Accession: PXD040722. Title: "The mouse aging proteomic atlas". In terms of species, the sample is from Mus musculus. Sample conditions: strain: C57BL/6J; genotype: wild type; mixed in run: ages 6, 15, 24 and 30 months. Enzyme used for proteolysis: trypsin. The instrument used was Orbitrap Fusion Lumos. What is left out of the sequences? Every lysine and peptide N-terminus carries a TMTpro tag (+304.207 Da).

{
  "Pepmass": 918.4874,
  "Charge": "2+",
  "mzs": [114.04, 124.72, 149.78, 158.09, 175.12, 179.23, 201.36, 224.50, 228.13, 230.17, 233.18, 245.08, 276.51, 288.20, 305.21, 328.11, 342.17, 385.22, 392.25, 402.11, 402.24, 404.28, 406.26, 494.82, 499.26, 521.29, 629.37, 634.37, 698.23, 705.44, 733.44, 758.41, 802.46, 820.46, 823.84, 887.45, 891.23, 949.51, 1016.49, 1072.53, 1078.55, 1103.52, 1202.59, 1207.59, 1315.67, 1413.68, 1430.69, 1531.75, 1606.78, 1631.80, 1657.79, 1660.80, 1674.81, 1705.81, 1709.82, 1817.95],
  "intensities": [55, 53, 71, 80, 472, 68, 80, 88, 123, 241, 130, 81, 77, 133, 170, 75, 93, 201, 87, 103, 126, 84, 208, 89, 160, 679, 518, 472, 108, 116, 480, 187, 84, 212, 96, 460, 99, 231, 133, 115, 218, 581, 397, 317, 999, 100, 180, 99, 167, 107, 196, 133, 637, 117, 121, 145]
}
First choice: TDLVSEEELNNLR
Estimated confidence: confident
Other possibilities: -
Modifications: only the fixed ones
Molecular formula: C71[13C]7H131N19[15N]2O29
Calculated mass: 1834.9597 Da
Explained intensity: 71%
From protein: Zinc-regulated GTPase metalloprotein activator 1 (Zng1, Q8VEH6)
Species: Mus musculus
Residues whose order the peaks leave open: L9-N10
Annotation: 175.12: y1+ +R | 288.20: y2+ +L | 402.24: y3+ +N | 629.37: y5+ +LN | 758.41: y6+ +E | 887.45: y7+ +E | 1016.49: y8+ +E | 1103.52: y9+ +S | 1202.59: y10+ +V | 1315.67: y11+ +L | 1430.69: y12+ +D | 406.26: b1+ +T | 521.29: b2+ +D | 634.37: b3+ +L | 733.44: b4+ +V | 820.46: b5+ +S | 949.51: b6+ +E | 1078.55: b7+ +E | 1207.59: b8+ +E | 158.09: y1-NH3+ | 385.22: y3-NH3+ | 499.26: y4-NH3+ | 1413.68: y12-NH3+ | 802.46: b5-H2O+ | 1531.75: b11-NH3+ | 705.44: a4+ | 228.13: int(LN) | 342.17: int(LNN) | 305.21: whole tag